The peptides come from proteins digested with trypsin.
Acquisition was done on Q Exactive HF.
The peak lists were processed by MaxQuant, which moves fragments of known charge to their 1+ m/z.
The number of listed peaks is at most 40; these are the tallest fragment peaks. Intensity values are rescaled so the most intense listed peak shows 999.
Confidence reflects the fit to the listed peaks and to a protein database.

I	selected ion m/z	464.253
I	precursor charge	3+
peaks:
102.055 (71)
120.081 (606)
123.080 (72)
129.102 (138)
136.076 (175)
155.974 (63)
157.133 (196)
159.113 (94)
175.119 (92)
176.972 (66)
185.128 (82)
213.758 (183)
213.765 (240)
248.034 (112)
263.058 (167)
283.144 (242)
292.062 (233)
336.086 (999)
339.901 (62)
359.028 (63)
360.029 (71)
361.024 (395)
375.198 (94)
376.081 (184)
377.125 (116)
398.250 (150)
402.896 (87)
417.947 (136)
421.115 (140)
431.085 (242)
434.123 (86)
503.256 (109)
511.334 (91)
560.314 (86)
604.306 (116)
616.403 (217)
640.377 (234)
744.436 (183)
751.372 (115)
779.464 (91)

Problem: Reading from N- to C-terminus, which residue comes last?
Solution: R, arginine.

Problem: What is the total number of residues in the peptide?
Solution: A total of 11 residues.

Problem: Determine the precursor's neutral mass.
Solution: The calculation (m/z − 1.00728) × 3 returns 1389.737 Da.

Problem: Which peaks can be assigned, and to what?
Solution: 175.119 [y1 +R], 375.198 [y3 +AE], 503.256 [y4 +Q], 604.306 [y5 +T], 751.372 [y6 +F], 398.250 [b3 +RLQ], 511.334 [b4 +L], 640.377 [b5 +E], 102.055 [immonium E], 120.081 [immonium F]

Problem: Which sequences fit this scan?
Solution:
  RLQLEFTQAER - 99%

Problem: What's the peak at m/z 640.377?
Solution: m/z 640.377 is due to b5, that is, the first 5 residues (RLQLE), charge 1+.

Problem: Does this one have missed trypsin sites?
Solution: Cleavage was missed after R1, for a total of 1.

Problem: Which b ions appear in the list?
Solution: b3, b4 and b5.